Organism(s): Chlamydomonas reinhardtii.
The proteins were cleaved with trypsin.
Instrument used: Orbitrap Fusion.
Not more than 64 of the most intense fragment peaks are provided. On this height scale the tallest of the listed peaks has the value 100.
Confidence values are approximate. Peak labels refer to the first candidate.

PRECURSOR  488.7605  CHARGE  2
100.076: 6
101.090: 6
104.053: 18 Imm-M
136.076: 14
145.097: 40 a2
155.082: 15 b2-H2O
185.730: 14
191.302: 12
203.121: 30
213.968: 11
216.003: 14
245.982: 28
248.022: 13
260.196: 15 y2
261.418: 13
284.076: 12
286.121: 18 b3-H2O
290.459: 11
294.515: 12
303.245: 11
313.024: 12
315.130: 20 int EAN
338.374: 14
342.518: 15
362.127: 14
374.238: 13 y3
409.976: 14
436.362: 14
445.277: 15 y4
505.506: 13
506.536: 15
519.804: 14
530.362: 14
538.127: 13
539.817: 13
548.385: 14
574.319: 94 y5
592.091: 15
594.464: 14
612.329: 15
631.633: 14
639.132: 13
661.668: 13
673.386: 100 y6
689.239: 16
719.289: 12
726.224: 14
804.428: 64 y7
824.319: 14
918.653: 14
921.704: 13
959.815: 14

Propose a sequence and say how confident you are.
ATMVEANLK (99%)

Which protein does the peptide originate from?
Uncharacterized protein (CHLRE_17g721700v5, A8J6G0), residues 137 to 145.

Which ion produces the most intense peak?
It is y6 at m/z 673.386: the last 6 residues (VEANLK), charge 1+.

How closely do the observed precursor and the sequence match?
The m/z should be 488.7602 in theory, so the error is +0.5 ppm.

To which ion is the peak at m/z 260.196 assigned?
At m/z 260.196: y2, corresponding to the last 2 residues (LK), charge 1+.